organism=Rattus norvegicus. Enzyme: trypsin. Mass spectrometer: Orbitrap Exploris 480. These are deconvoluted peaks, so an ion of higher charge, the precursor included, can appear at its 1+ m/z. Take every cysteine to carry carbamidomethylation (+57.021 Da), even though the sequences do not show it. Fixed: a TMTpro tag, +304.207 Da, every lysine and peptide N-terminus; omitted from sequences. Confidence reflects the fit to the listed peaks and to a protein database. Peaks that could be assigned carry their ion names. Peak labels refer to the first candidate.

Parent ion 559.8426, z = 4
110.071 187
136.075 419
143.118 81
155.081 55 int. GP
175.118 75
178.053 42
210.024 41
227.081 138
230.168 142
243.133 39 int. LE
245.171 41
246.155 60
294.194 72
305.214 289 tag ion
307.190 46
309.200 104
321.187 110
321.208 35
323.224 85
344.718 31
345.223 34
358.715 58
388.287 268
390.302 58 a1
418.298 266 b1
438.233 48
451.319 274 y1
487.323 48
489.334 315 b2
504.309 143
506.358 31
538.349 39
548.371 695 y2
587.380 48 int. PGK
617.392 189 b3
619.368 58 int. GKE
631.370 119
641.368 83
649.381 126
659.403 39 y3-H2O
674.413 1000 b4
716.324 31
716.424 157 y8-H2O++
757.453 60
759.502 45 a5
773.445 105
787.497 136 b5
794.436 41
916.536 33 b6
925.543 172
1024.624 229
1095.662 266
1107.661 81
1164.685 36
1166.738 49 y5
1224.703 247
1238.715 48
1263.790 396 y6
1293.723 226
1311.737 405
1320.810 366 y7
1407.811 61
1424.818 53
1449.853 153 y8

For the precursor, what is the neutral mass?
Subtract 1.00728 from the m/z and multiply the result by 4: 2235.341 Da.

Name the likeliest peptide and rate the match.
IAQGLEGPGKEPK
Match probability: 0.99

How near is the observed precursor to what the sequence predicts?
The error is +0.2 ppm relative to the theoretical m/z of 559.8425.